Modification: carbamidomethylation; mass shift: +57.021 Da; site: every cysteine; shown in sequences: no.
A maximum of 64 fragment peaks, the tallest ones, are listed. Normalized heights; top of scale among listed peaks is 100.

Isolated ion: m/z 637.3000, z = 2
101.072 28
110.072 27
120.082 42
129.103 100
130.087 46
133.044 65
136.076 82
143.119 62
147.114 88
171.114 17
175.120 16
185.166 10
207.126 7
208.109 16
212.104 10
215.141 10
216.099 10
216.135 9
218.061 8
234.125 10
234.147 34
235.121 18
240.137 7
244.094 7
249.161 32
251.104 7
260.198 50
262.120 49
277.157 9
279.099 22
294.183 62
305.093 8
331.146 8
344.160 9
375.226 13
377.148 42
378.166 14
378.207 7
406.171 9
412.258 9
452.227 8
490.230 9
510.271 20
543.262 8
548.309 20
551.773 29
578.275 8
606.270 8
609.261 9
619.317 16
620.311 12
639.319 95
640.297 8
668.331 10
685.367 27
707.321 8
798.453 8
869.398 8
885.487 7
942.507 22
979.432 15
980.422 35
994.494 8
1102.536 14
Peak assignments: y1+ 147.114, y2+ 294.183, y6+ 668.331, b5+ 606.270, b6+ 707.321, b9+ 980.422, y1-H2O+ 129.103, y1-NH3+ 130.087, y2-NH3+ 277.157, a3+ 344.160, a5+ 578.275, Q immonium 101.072, H immonium 110.072, F immonium 120.082, Y immonium 136.076
Interpretation: [Gln->pyro-Glu]-QPYPHTSADFK
P(correct): 90%
Runners-up: n/a
Mods: cyclisation to pyroglutamate on the N-terminus
Calculated monoisotopic mass: 1272.5775 Da
Precursor error: +6.2 ppm
Cleavages seen: 4 of 10
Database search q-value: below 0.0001
From protein: Acetyl-CoA hydrolase (ACH1, P83773)
Species: Candida albicans
Neutral mass: 1272.585 Da
Another precursor seems to contribute: GLCGSIHSQVSK (2+), giving b2+ 171.114, y2+ 234.147, b3+ 331.146, y5+ 548.309, y6+ 685.367, y7+ 798.453, y8+ 885.487, y9+ 942.507, y10+ 1102.536

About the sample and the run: Species: Candida albicans. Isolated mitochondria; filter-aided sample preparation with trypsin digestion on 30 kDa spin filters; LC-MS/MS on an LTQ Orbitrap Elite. Recorded for this sample: material: isolated mitochondria; extract: FASP trypsin digest. The sample was digested using trypsin. Acquisition details: instrument LTQ Orbitrap Elite, fragmentation HCD.